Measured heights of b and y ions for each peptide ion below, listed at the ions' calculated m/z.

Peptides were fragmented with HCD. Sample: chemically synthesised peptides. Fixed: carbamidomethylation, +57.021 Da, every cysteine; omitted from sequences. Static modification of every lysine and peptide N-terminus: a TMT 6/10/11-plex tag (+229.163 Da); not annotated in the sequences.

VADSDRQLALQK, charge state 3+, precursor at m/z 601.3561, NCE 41
329.239 50 b1,
376.276 76 y1,
400.276 45 b2,
401.273 7 y5²⁺,
437.235 36 b6²⁺,
504.334 70 y2,
515.303 100 b3,
543.353 59 y7²⁺,
557.806 8 b8²⁺,
593.325 10 b9²⁺,
600.867 94 y8²⁺,
602.335 29 b4,
617.418 60 y3,
644.383 73 y9²⁺,
649.867 9 b10²⁺,
688.456 66 y4,
713.896 18 b11²⁺,
717.362 69 b5,
737.415 31 y11²⁺,
801.540 25 y5,
929.598 30 y6

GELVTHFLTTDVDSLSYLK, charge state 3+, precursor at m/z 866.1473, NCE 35
376.276 25 y1,
416.234 4 b2,
433.750 40 b6²⁺,
489.360 14 y2,
507.285 27 b7²⁺,
529.318 8 b3,
563.827 10 b8²⁺,
614.350 4 b9²⁺,
628.387 16 b4,
652.423 11 y3,
664.874 1 b10²⁺,
722.388 15 b11²⁺,
729.434 40 b5,
739.455 25 y4,
771.922 2 b12²⁺,
829.435 5 b13²⁺,
852.539 6 y5,
866.493 100 b6,
872.951 3 b14²⁺,
939.571 12 y6,
1013.562 5 b7,
1054.598 13 y7,
1126.646 2 b8,
1153.667 6 y8,
1268.694 5 y9,
1369.741 5 y10,
1443.768 1 b11,
1470.789 7 y11,
1583.873 2 y12,
1730.941 1 y13

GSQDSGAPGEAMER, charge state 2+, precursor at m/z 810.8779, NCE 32
175.119 53 y1,
287.192 7 b1,
304.162 4 y2,
374.224 9 b2,
435.202 7 y3,
502.282 11 b3,
506.239 44 y4,
617.309 100 b4,
704.341 7 b5,
761.363 20 b6,
789.356 31 y7,
832.400 89 b7,
917.415 16 y9,
1004.447 93 y10,
1115.517 40 b10,
1119.474 11 y11,
1186.554 18 b11,
1247.532 7 y12,
1317.594 11 b12,
1334.564 7 y13,
1446.637 31 b13